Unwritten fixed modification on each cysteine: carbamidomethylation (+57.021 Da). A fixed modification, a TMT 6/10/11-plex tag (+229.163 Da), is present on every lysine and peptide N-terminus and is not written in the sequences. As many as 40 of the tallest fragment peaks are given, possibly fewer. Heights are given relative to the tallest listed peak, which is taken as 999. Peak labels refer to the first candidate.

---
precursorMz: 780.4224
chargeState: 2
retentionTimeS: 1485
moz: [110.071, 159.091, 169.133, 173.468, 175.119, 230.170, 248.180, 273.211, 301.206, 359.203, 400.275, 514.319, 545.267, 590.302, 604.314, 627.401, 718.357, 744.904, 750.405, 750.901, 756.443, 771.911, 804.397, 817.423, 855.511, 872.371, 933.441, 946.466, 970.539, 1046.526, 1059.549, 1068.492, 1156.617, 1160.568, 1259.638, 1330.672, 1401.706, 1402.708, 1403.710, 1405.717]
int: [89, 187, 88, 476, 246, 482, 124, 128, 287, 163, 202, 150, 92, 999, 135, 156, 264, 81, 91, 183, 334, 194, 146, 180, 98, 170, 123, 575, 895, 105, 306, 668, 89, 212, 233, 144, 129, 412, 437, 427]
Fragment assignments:
y1 175.119
y4 590.302
y6 804.397
y7 933.441
y8 1046.526
y9 1160.568
y10 1259.638
b1 301.206
b2 400.275
b3 514.319
b4 627.401
b5 756.443
b6 855.511
b7 970.539
b8 1156.617
a1 273.211
parent-NH3++ 771.911
imm. W 159.091
intact tag 230.170
Ranked matches:
1. AVNLEVDWQTR [secure]
PTMs: only the fixed ones
Chemical formula: C66[13C]4H111N18[15N]O21
Bonds covered: 9 of 10
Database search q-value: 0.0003
Organism: Chaetomium thermophilum
Precursor neutral mass: 1558.830 Da
Residues whose order the peaks leave open: Q9-T10

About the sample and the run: Sample origin: Thermochaetoides thermophila. The sample: strain: CGMCC 3.17990; material: mycelium; medium: CCM medium; time: 3 days growth; temperature: 30, 50 and 55 °C mixed in one TMT set; fraction: 1. Peptides were generated by digestion with trypsin. Note that the data were acquired on Q Exactive Plus with HCD fragmentation.